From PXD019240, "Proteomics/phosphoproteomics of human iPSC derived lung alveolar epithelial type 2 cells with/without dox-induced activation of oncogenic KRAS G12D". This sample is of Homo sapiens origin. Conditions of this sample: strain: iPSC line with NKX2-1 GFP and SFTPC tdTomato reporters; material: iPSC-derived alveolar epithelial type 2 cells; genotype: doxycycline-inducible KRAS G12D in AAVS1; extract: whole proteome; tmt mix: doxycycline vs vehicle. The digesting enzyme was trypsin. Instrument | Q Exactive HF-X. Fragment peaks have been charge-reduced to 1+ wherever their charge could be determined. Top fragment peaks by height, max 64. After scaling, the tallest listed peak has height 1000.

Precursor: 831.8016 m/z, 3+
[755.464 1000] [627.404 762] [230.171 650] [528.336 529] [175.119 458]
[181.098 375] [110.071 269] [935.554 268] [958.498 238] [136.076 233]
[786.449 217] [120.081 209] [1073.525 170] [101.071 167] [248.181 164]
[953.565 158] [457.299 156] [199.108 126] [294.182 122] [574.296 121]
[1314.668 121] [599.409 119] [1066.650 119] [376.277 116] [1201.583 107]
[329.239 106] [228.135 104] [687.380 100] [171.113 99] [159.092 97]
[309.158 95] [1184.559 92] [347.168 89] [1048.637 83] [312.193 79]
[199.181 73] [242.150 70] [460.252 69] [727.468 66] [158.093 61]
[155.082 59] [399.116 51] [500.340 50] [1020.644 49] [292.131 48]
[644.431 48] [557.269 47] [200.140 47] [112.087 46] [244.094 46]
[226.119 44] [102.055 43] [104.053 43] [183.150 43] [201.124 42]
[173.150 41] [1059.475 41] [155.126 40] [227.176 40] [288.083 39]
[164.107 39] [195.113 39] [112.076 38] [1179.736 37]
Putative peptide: (+229.16)-VQAVQPTLILQDGDVINLGDR
Chance of being right: 0.99
Could also be: n/a
Molecular formula: C106[13C]4H186N29[15N]O35 | Theoretical neutral mass: 2492.3801 Da | Error: +1.1 ppm | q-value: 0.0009 | Protein: Acyl-coenzyme A thioesterase MBLAC2 (MBLAC2, Q68D91) | Species: Homo sapiens
Fragment ions: 101.07 Q immonium, 112.09 R-NH3 immonium, 158.09 y1-NH3, 171.11 internal AV, 175.12 y1, 181.10 internal PT-H2O, 199.11 internal PT, 199.18 internal LI-CO, 200.14 internal VQ-CO, 226.12 internal QP, 227.18 internal LI, 228.14 internal VQ, 230.17 whole tag, 242.15 internal LQ, 244.09 internal QD, 288.08 internal DGD, 294.18 internal PTL-H2O, 312.19 internal PTL, 329.24 b1, 347.17 y3, 457.30 b2, 460.25 y4, 500.34 a3, 528.34 b3, 557.27 y5-NH3, 574.30 y5, 599.41 a4, 627.40 b4, 687.38 y6, 727.47 a5, 755.46 b5, 786.45 y7, 935.55 b7-H2O, 953.57 b7, 958.50 y9, 1048.64 b8-H2O, 1066.65 b8, 1073.53 y10, 1179.74 b9, 1184.56 y11-NH3, 1201.58 y11, 1314.67 y12